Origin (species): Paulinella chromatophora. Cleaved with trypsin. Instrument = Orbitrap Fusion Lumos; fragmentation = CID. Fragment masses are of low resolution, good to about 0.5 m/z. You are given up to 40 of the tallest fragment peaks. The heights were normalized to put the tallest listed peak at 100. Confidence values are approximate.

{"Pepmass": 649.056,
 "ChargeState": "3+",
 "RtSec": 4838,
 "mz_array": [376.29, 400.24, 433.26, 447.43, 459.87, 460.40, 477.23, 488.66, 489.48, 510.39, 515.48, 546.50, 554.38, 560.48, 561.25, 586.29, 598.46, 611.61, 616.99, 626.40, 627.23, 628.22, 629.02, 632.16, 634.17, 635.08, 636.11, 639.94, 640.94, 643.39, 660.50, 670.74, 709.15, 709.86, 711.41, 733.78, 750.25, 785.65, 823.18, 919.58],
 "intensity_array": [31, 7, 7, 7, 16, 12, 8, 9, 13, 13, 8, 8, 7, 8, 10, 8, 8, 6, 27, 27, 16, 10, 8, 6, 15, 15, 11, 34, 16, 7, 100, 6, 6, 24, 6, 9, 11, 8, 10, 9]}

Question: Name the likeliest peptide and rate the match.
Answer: AEVNLVPDK(+229.16)NFIK(+229.16) [very strong]

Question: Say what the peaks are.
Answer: y1 = 376.29 | y2 = 489.48 | y5^2 = 554.38 | b9^2 = 598.46 | b6 = 626.40 | y7^2 = 660.50 | y8^2 = 709.86 | y4 = 750.25 | b12^2 = 785.65